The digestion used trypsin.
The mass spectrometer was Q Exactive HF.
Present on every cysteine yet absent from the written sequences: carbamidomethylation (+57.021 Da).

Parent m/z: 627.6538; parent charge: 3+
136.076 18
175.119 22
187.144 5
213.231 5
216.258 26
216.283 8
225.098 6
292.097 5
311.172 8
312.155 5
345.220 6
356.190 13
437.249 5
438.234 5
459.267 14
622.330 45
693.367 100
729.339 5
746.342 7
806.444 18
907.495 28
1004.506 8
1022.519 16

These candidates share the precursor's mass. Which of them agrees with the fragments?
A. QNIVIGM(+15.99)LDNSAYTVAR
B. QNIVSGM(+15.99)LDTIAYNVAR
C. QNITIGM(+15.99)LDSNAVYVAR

QNIVSGM(+15.99)LDTIAYNVAR, listed as B. For the b and y ions, the match counts are 3 for A, 10 for B and 3 for C.

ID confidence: very high
Labelled peaks: immonium Y (136.076), y1 (175.119), b2-H2O (225.098), internal SGM(+15.99) (292.097), y3 (345.220), b3 (356.190), b4-H2O (437.249), b4-NH3 (438.234), y4 (459.267), y5 (622.330), y6 (693.367), b7 (746.342), y7 (806.444), y8 (907.495), y9-H2O (1004.506), y9 (1022.519)